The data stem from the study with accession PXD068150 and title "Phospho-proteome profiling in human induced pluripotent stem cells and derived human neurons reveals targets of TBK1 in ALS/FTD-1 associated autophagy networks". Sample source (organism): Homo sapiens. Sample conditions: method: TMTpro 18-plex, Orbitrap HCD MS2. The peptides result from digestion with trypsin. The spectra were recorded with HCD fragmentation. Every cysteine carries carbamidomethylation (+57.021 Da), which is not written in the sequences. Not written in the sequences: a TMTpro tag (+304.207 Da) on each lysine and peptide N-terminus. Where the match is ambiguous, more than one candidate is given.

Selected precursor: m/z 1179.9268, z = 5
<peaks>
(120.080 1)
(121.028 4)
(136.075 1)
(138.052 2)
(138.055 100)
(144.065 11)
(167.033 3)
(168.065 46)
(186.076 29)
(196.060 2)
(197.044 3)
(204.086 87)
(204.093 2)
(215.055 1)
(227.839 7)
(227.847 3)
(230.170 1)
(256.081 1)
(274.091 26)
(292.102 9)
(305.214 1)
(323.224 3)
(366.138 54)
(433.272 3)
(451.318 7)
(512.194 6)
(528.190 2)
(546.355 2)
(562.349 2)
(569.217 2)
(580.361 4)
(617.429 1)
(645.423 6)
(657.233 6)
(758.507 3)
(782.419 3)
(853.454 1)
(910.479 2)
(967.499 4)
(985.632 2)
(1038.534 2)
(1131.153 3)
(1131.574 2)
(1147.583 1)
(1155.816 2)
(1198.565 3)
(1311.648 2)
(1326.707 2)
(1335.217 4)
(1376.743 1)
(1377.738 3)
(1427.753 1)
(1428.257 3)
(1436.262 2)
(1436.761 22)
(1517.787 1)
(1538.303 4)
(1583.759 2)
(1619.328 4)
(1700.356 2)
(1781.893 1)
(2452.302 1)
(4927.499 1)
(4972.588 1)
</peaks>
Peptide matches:
- QLVLNLTGNTLCAGGASDEK carrying about 3226 Da of N-glycan of unsettled composition [probable]
Observed mass: 5894.598 Da
Fragment ions: y1 (451.318), y2 (580.361), y4 (782.419), y5 (853.454), y6 (910.479), y7 (967.499), y8 (1038.534), y9 (1198.565), y10 (1311.648), y13 (1583.759), b1 (433.272), b2 (546.355), b3 (645.423), b4 (758.507), b6 (985.632), y2-H2O (562.349), a3 (617.429), HexNAc fragment oxonium (138.055), HexNAc fragment oxonium (144.065), HexNAc-2H2O oxonium (168.065), HexNAc-H2O oxonium (186.076), HexNAc oxonium (204.086), NeuAc-H2O oxonium (274.091), NeuAc oxonium (292.102), HexHexNAc oxonium (366.138), Hex2HexNAc oxonium (528.190), HexHexNAcNeuAc oxonium (657.233), Y0++ (1335.217), Y1++ (1436.761), Y2++ (1538.303), Y3++ (1619.328), Y4++ (1700.356), whole tag (305.214)